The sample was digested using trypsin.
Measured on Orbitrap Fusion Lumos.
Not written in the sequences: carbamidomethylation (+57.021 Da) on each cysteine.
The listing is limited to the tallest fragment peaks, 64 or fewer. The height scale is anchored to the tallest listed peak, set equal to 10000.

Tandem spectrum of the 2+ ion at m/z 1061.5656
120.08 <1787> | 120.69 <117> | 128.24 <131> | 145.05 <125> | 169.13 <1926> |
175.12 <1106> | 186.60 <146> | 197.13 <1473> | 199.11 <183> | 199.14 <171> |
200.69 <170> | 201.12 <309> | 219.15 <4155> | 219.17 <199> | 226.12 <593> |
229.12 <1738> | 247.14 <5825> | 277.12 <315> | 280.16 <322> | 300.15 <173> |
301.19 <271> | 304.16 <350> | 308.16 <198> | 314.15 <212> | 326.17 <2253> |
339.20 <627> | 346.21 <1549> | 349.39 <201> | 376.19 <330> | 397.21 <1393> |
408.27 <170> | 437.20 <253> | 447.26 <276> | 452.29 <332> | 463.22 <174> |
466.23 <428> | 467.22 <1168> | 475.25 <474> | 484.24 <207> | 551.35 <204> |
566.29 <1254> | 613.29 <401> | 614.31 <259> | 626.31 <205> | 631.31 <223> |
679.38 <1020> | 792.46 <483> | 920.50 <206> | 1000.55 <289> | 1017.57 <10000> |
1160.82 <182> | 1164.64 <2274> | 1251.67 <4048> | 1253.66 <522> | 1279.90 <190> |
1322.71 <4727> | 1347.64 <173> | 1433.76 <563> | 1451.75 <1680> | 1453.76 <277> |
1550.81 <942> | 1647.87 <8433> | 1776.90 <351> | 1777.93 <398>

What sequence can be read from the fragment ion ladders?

The 2+ precursor ion, m/z 1061.5656, has neutral mass 2121.117 Da.

The y series goes from the C-terminus, and its starting value is water plus a proton (19.018):
y1 175.12: +156.10 = R
y2 304.16: +129.04 = E
y3 467.22: +163.06 = Y
y4 566.29: +99.07 = V
y5 679.38: +113.09 = L/I
y6 792.46: +113.08 = L/I
y8 1017.57: +225.11 = possibly P + Q
y9 1164.64: +147.07 = F
y10 1251.67: +87.03 = S
y11 1322.71: +71.04 = A
y12 1451.75: +129.04 = E
y13 1550.81: +99.06 = V
y14 1647.87: +97.06 = P
y15 1776.90: +129.03 = E
Step from the final y ion to the whole peptide (MH+): 345.22 = a gap, not read here

The b series goes from the N-terminus, and its starting value is a proton (1.007):
b2 247.14: +246.13 = possibly F + V
b3 346.21: +99.07 = V
b4 475.25: +129.04 = E

Combined: (246.13 Da)VEPVEASF(225.11 Da)LLVYER. These steps give only the mass of each gap. Leu and Ile weigh the same, so both are written L.

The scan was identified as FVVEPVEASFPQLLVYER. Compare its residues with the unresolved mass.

Gap 246.13 -> FV (246.137)
Gap 225.11 -> PQ (225.111)
The whole peptide comes to 2121.115 Da, against 2121.117 measured.

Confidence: 0.99
Peak identities: Imm-F (120.08), internal-PV-CO (169.13), y_1+ (175.12), internal-PV (197.13), internal-VV (199.14), internal-VE-CO (201.12), a_2+ (219.15), internal-PQ (226.12), internal-VE (229.12), b_2+ (247.14), internal-VEA (300.15), y_2+ (304.16), internal-VEP-H2O (308.16), internal-VEP (326.17), internal-PQL (339.20), b_3+ (346.21), internal-PVEA (397.21), a_4+ (447.26), internal-PQLL (452.29), y_3+ (467.22), b_4+ (475.25), internal-PVEAS (484.24), internal-PQLLV (551.35), y_4+ (566.29), internal-PVEASF (631.31), y_5+ (679.38), y_6+ (792.46), y_8-NH3+ (1000.55), y_8+ (1017.57), y_9+ (1164.64), y_10+ (1251.67), y_11+ (1322.71), y_12+ (1451.75), y_13+ (1550.81), y_14+ (1647.87), y_15+ (1776.90)